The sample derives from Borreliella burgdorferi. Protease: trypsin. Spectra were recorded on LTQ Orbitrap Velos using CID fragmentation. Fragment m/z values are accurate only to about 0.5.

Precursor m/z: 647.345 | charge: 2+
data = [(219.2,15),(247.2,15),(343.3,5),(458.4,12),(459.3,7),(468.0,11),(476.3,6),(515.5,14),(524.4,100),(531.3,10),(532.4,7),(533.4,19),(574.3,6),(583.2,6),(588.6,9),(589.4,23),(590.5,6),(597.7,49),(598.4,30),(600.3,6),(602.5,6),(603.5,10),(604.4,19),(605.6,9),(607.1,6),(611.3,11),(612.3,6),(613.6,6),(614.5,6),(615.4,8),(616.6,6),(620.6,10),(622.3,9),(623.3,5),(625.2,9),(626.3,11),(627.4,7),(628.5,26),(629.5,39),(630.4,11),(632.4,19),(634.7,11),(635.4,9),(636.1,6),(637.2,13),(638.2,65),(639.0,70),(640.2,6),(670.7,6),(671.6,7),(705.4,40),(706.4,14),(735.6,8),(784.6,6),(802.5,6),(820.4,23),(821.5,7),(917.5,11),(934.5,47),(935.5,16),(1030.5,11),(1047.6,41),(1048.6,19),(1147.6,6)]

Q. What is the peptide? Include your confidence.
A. VFLNDTAGSNKK
Estimated confidence: 0.99

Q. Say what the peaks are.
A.
a2	219.2
b2	247.2
y4-H2O	458.4
y9++	468.0
y4	476.3
y10++	524.4
y5	533.4
b5	589.4
b5 iso1	590.5
y11++	597.7
y6	604.4
y6 iso1	605.6
precursor-H2O++	638.2
y7	705.4
y7 iso1	706.4
y8-H2O	802.5
y8	820.4
y8 iso1	821.5
y9-NH3	917.5
y9	934.5
y9 iso1	935.5
y10	1047.6
y10 iso1	1048.6
b11	1147.6